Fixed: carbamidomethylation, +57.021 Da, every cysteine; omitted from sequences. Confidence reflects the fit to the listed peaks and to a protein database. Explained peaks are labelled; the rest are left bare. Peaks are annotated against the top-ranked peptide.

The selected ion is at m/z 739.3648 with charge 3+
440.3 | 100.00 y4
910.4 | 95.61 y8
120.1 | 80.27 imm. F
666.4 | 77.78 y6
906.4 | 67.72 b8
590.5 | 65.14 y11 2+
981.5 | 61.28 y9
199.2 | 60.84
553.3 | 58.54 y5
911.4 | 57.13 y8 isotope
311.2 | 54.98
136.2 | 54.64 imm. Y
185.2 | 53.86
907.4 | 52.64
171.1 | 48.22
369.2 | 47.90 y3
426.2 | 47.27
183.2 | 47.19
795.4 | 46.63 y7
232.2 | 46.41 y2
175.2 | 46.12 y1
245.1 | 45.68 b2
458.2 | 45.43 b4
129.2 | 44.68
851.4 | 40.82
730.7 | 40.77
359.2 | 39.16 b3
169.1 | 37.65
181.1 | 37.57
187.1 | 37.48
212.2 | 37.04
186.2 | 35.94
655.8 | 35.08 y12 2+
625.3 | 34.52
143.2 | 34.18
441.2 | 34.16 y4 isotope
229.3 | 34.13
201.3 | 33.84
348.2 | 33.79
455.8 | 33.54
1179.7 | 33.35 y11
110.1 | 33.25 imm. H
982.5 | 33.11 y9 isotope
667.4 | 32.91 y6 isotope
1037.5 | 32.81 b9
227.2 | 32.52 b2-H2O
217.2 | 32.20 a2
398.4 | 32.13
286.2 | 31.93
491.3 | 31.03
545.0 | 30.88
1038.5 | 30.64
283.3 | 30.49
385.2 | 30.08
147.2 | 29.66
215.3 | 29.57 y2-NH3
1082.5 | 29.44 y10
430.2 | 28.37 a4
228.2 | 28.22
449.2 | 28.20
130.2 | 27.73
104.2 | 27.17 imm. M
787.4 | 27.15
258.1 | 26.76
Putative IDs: {"FPNVYGIDMPTAN[Deamidated]ELIAHGR": "98%"}
Precursor error: -0.3 ppm | Backbone bonds with an ion: 15 of 19 | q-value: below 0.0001 | Measured neutral mass: 2215.073 Da

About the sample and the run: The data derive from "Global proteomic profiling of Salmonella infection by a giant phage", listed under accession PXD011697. Conditions of this sample: organism: Salmonella enterica serovar Typhimurium; material: cells; medium: M9CA medium with glucose. Proteolysis: trypsin. The measurements were made on Orbitrap Fusion Lumos. Fragment tolerance: 0.5 m/z.